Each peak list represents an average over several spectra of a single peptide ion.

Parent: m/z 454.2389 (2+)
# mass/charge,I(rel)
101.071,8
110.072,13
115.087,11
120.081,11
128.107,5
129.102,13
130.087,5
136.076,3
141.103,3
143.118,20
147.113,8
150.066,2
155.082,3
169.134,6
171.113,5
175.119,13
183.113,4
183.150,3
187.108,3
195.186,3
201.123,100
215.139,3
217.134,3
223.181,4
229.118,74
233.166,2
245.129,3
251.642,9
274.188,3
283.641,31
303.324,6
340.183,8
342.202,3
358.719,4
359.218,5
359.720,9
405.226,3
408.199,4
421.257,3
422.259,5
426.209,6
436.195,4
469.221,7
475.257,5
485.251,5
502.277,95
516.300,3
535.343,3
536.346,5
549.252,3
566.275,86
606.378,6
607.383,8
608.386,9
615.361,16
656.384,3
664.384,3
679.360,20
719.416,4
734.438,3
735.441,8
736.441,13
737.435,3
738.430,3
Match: DLLPFM[Oxidation]R
Confidence: 98%
Theoretical neutral mass: 906.4633 Da
Explained intensity: 65%
Bond coverage: 4 of 6
Order not shown by the fragments: D1-L2, F5-M6
Fragment assignments: 120.08 is immonium F, 175.12 is y1, 201.12 is a2, 217.13 is internal-PF-28, 229.12 is b2, 245.13 is internal-PF, 251.64 is y4-64^2, 283.64 is y4^2, 340.18 is y5^2, 342.20 is b3, 405.23 is y3-64, 469.22 is y3, 502.28 is y4-64, 549.25 is y4-17, 566.28 is y4, 615.36 is y5-64, 679.36 is y5

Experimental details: Material from Escherichia coli was analysed. Fragmentation by HCD.